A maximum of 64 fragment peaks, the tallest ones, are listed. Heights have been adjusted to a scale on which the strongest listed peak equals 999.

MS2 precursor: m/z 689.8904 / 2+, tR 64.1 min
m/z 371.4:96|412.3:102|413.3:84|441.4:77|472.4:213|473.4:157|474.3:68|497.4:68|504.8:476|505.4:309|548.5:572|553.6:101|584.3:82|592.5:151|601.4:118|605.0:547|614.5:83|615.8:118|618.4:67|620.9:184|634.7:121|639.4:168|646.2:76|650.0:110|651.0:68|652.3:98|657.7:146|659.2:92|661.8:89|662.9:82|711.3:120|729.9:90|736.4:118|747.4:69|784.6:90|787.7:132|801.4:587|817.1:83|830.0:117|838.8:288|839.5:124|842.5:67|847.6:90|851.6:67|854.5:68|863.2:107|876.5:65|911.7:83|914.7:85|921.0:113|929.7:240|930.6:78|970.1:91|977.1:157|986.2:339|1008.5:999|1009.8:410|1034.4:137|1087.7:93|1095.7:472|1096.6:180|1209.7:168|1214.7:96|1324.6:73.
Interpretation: AVISPGFDVFAKK
Reliability: 0.99
Modifications: none | Calculated mass: 1377.7656 Da | Precursor error: +0.4 ppm | Matched intensity: 36% | Bonds covered: 6 of 12 | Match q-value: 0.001 | Protein: Complement C2 (C2, P06681) | Position in protein: 538-550 | Organism: Homo sapiens | Precursor neutral mass: 1377.766 Da
What each peak is:
- b4, 371.4
- a6, 497.4
- y9²⁺, 504.8
- y10²⁺, 548.5
- y5, 592.5
- y11²⁺, 605.0
- b8, 787.7
- y7, 854.5
- y8, 911.7
- y9, 1008.5
- y10, 1095.7
- y10 isotope, 1096.6
- b12-H2O, 1214.7

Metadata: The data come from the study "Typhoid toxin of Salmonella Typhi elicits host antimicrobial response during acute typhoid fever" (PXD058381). Sampled organism(s): Homo sapiens. Peptides were generated by digestion with trypsin. Fragmentation: CID; instrument: LTQ Orbitrap Elite. The fragment scans are low resolution (about ±0.5 m/z).